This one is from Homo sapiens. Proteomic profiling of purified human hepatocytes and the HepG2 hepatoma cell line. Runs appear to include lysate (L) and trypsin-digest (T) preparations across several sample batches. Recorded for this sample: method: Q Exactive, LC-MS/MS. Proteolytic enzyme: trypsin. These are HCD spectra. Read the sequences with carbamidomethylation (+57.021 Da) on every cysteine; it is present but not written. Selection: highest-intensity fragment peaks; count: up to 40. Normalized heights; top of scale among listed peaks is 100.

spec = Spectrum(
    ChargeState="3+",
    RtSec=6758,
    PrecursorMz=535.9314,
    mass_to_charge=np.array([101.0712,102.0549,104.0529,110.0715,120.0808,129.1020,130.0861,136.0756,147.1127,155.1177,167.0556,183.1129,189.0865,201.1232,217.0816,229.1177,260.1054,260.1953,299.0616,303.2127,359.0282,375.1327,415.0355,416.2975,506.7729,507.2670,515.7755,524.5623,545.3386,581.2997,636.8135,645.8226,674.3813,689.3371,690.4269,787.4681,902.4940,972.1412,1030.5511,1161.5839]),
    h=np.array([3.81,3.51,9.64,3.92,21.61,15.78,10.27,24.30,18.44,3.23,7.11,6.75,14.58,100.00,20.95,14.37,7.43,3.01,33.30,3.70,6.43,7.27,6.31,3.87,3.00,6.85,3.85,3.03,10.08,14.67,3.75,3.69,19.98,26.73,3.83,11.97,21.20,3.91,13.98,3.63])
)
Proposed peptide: N[Deamidated]LSEMQDLEEIRK
Certainty: near certain
Modifications: deamidation on N1
Molecular formula: C66H112N18O26S
Precursor error: +0.5 ppm
Cleavages seen: 11 of 12
Observed mass: 1604.772 Da
Order not fixed by the main ion series: N1-L2
Fragment assignments: {"147.1127": "y1 +K", "303.2127": "y2 +R", "416.2975": "y3 +I", "545.3386": "y4 +E", "674.3813": "y5 +E", "787.4681": "y6 +L", "902.4940": "y7 +D", "1030.5511": "y8 +Q", "515.7755": "y8++", "1161.5839": "y9 +M", "581.2997": "y9++", "645.8226": "y10++ +E", "689.3371": "y11++ +S", "229.1177": "b2 +N[Deamidated]L", "129.1020": "y1-H2O", "130.0861": "y1-NH3", "506.7729": "y8-H2O++", "507.2670": "y8-NH3++", "636.8135": "y10-H2O++", "201.1232": "a2", "189.0865": "internal-SE-CO", "217.0816": "internal-SE", "260.1054": "internal-MQ", "375.1327": "internal-MQD", "101.0712": "imm Q", "102.0549": "imm E", "104.0529": "imm M"}